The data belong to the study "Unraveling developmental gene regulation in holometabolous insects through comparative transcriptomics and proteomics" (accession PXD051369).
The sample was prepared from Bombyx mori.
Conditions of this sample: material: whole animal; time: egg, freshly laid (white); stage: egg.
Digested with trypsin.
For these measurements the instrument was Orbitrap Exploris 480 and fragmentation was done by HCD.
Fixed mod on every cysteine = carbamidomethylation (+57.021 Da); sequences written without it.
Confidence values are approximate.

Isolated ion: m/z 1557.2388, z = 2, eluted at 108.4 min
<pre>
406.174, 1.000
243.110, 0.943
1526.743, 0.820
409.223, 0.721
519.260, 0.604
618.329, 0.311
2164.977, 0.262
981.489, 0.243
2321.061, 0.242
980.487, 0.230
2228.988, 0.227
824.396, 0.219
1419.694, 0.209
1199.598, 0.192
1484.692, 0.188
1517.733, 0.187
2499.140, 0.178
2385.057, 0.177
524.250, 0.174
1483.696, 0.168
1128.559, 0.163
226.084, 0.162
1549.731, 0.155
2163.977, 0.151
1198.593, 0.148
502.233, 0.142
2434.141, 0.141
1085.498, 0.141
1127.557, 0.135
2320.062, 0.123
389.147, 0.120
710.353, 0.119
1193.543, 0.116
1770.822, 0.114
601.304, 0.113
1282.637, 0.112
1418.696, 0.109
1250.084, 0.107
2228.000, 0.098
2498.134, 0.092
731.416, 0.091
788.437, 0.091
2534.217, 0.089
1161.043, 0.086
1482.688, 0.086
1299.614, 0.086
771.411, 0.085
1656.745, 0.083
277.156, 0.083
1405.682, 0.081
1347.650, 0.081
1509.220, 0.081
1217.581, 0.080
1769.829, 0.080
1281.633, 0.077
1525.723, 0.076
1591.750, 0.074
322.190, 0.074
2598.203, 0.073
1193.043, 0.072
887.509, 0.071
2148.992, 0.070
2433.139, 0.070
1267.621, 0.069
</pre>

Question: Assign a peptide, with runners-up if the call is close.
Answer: NQYLVLGVGTNWNGDHM(+15.99)AFGVNSVDSFR (0.99)

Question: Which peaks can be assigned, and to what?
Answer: 322.190 -> y2; 409.223 -> y3; 524.250 -> y4; 710.353 -> y6; 824.396 -> y7; 980.487 -> y9; 1127.557 -> y10; 1198.593 -> y11; 1482.688 -> y13; 243.110 -> b2; 406.174 -> b3; 519.260 -> b4; 618.329 -> b5; 731.416 -> b6; 788.437 -> b7; 887.509 -> b8; 1281.633 -> y12-CH4SO; 1418.696 -> y13-CH4SO; 226.084 -> b2-NH3; 389.147 -> b3-NH3; 502.233 -> b4-NH3; 601.304 -> b5-NH3; 771.411 -> b7-NH3; 277.156 -> internal-YL; 981.489 -> y9 13C; 1128.559 -> y10 13C; 1199.598 -> y11 13C; 1282.637 -> y12-CH4SO 13C

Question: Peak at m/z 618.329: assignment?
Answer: m/z 618.329, ion b5, the first 5 residues (NQYLV), charge 1+.

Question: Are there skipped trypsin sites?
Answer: Zero.